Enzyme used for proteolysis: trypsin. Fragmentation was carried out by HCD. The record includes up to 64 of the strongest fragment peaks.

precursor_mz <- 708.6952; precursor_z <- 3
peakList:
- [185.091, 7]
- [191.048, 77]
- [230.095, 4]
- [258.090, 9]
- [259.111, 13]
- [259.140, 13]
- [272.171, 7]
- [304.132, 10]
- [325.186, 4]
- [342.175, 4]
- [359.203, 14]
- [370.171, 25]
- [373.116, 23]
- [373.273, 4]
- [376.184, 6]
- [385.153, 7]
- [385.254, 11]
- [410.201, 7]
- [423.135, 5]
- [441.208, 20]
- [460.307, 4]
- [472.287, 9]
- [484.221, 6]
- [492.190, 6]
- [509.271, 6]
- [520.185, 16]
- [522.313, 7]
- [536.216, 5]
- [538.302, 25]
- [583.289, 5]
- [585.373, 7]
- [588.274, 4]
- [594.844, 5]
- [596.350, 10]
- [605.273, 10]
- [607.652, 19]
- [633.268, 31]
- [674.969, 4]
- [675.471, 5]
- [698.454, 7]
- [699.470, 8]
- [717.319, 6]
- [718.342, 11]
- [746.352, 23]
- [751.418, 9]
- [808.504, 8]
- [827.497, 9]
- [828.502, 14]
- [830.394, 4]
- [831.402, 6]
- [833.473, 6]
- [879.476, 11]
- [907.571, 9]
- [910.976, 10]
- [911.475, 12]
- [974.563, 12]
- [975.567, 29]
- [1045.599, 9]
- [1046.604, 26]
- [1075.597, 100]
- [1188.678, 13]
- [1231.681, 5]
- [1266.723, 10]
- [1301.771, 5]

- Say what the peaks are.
  191.048 b(1), 304.132 b(2), 325.186 int PVQ, 373.116 int PC(+57.02)D, 376.184 int DFL, 385.254 y(3), 423.135 int C(+57.02)DF, 520.185 int PC(+57.02)DF, 522.313 y(4), 536.216 int C(+57.02)DFL, 538.302 y(9)++, 594.844 y(10)++, 607.652 y(15)+++, 633.268 int PC(+57.02)DFL, 746.352 int PC(+57.02)DFLI, 751.418 y(6), 879.476 y(7), 910.976 y(15)++, 911.475 y(15)++ isotope, 1075.597 y(9), 1188.678 y(10), 1301.771 y(11)

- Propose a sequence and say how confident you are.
  (+43.01)-M(+15.99)IPC(+57.02)DFLIPVQTQHPIR
Assignment confidence: almost certain